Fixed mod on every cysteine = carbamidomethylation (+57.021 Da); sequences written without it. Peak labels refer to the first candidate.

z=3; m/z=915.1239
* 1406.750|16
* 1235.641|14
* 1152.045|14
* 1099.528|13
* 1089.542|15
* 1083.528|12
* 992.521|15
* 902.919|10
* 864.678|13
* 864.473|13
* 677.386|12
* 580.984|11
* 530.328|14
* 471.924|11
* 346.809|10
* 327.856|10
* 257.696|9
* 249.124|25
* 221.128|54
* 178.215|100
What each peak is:
  530.328 y5
  677.386 y6 +F
  992.521 y8 +EW
  1406.750 y11 +TAK[GG]
  249.124 b2 +TF
  221.128 a2
Proposed peptides:
- TFTTQETITNAETAK[GG]EWFLQAAK - 60%
- something else - 40%
Measured neutral mass: 2742.350 Da

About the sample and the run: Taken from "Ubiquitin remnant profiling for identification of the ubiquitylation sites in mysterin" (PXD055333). Species: Homo sapiens. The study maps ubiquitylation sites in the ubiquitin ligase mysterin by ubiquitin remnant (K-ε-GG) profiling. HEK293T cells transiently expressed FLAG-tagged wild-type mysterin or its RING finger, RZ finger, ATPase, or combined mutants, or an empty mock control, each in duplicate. Experimental condition: strain: HEK293T; material: cells; genotype: mysterin RING finger and RZ finger mutant (H4014N/H4509A) overexpression; extract: K-ε-GG ubiquitin remnant peptide enrichment. The proteins underwent trypsin digestion. Setup: Orbitrap Fusion Lumos, HCD.